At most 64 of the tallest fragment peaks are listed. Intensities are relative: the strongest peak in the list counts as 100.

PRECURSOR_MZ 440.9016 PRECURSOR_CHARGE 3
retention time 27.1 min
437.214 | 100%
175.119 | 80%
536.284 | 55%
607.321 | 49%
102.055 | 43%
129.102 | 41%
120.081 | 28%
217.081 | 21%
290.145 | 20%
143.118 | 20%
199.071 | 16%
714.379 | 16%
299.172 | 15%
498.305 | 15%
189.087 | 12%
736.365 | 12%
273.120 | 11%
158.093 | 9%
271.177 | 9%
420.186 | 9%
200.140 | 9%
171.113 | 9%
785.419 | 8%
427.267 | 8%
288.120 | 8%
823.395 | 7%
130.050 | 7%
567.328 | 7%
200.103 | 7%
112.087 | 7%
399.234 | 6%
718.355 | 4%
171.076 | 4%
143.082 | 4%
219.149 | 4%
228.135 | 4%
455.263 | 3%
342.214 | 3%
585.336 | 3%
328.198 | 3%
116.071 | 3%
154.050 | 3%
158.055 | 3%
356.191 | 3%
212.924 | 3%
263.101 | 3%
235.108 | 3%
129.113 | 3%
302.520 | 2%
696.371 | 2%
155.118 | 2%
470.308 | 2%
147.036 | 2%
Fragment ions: y3 = 437.214, y1 = 175.119, y4 = 536.284, y5 = 607.321, E immonium = 102.055, F immonium = 120.081, internal SE = 217.081, y2 = 290.145, internal AV-CO = 143.118, internal SE-H2O = 199.071, b8 = 714.379, internal AAGV = 299.172, b6 = 498.305, internal SE-CO = 189.087, y6 = 736.365, y2-NH3 = 273.120, y1-NH3 = 158.093, b3 = 271.177, y3-NH3 = 420.186, b2 = 200.140, internal AV = 171.113, b9 = 785.419, internal SEA = 288.120, y7 = 823.395, b7-H2O = 567.328, internal AAG = 200.103, R-NH3 immonium = 112.087, b5 = 399.234, y6-H2O = 718.355, internal AA = 143.082, internal AGV = 228.135, b4 = 342.214, b7 = 585.336, internal KAAG = 328.198, internal FD = 263.101, internal FD-CO = 235.108, R immonium = 129.113, b8-H2O = 696.371, a6 = 470.308
Peptide candidates:
* AKAAGVSEAVFDR (very high)
PTMs: none; Formula: C57H93N17O19; Error: -0.3 ppm; Intensity explained: 88%; Bond coverage: 11 of 12; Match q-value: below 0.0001; Residues the ladder does not order: A1-K2

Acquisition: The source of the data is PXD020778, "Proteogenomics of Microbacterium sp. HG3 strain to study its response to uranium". Origin (species): Microbacterium sp. Conditions of this sample: strain: HG3. Peptides were generated by digestion with trypsin. Instrument for these spectra: Q Exactive HF.